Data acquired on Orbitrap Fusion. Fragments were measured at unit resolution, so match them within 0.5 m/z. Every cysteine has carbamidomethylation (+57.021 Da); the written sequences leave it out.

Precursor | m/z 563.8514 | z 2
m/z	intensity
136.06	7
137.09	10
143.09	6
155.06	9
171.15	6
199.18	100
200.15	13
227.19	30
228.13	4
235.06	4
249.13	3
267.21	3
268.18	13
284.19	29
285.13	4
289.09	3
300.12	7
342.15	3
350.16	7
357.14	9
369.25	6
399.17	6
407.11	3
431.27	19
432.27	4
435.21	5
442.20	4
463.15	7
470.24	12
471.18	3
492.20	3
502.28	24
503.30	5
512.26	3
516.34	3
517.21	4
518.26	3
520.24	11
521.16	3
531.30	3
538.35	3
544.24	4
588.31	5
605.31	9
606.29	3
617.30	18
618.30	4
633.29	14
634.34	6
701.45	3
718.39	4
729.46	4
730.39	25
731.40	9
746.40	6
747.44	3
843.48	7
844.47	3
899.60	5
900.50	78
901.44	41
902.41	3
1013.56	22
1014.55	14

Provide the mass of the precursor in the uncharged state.
1125.688 Da. Working: subtract the proton mass 1.00728 from the m/z, then multiply by 2.

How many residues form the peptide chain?
Peptide length = 10 residues.

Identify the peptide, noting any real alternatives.
1. ILGLLDAYLK(+8.01) (prob. 0.99)

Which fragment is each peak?
155.06 is y1, 268.18 is y2, 431.27 is y3, 502.28 is y4, 617.30 is y5, 730.39 is y6, 843.48 is y7, 900.50 is y8, 1013.56 is y9, 227.19 is b2, 284.19 is b3, 137.09 is y1-H2O, 199.18 is a2, 369.25 is a4, 136.06 is imm Y, 432.27 is y3 isotope, 503.30 is y4 isotope, 618.30 is y5 isotope, 731.40 is y6 isotope, 844.47 is y7 isotope, 901.44 is y8 isotope, 1014.55 is y9 isotope